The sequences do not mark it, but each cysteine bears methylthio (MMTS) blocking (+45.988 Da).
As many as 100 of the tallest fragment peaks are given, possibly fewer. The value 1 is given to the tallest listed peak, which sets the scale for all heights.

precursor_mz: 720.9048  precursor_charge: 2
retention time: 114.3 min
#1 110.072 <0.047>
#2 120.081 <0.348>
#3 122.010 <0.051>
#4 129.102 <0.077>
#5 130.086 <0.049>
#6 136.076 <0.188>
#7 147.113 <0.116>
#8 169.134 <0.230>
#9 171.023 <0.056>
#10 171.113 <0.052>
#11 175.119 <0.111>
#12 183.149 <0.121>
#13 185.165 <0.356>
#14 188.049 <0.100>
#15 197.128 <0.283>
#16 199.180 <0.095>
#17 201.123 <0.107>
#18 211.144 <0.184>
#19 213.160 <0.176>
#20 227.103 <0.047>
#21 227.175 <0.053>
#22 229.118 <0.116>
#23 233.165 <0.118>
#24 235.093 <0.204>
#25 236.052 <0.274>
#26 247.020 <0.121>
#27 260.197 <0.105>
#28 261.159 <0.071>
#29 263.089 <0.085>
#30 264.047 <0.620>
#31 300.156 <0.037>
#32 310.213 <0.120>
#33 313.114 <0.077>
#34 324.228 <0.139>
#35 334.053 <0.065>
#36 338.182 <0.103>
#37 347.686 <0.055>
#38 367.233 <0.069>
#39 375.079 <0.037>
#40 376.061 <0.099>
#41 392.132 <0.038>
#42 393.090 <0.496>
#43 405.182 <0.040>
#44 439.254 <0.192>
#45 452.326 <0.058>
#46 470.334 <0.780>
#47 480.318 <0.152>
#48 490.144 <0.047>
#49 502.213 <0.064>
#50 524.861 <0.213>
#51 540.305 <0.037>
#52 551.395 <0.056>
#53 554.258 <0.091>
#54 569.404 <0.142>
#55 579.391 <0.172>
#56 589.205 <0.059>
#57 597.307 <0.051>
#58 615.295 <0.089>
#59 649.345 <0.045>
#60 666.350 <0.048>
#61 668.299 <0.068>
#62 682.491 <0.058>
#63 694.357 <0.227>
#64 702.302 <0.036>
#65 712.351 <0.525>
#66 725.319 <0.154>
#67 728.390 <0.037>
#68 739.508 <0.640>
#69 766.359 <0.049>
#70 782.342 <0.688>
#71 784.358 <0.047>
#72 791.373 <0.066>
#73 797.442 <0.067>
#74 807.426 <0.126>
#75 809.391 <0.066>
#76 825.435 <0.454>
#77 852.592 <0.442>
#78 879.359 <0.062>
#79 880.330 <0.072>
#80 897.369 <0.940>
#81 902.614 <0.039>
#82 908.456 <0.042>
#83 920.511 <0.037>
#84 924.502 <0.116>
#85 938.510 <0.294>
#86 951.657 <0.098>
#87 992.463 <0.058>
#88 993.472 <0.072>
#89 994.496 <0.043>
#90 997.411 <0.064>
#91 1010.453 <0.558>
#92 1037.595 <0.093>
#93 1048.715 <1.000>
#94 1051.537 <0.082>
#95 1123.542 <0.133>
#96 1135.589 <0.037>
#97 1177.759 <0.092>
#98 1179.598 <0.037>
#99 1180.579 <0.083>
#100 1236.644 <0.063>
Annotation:
y1+ +K: 147.113
y2+ +L: 260.197
y4+ +PI: 470.334
y5+ +V: 569.404
y6+ +L: 682.491
y7+ +G: 739.508
y8+ +I: 852.592
y9+ +V: 951.657
y10+ +P: 1048.715
y10++: 524.861
y11+ +E: 1177.759
b2+ +NC: 264.047
b3+ +E: 393.090
b4+ +P: 490.144
b6+ +VI: 702.302
y1-H2O+: 129.102
y1-NH3+: 130.086
y4-H2O+: 452.326
b2-NH3+: 247.020
b3-H2O+: 375.079
b3-NH3+: 376.061
a2+: 236.052
int. PVI: 310.213
int. PIL: 324.228
int. PVIG: 367.233
int. EPVI: 439.254
int. PVIGL: 480.318
int. PVIGLV: 579.391
ID: NCEPVIGLVPILK (almost certain)
Mods: only the fixed ones | Formula: C65H113N15O17S2 | Calculated monoisotopic mass: 1439.7880 Da | Precursor error: +4.9 ppm | Explained intensity: 40% | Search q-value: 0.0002 | Measured neutral mass: 1439.795 Da | Residues the ladder does not order: N1-C2, P10-I11

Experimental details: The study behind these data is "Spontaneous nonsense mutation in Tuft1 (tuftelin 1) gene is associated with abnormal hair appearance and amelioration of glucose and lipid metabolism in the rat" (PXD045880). The sample analysed here came from Rattus norvegicus. Digested with trypsin. How were the spectra acquired? On Orbitrap Exploris 480, using HCD.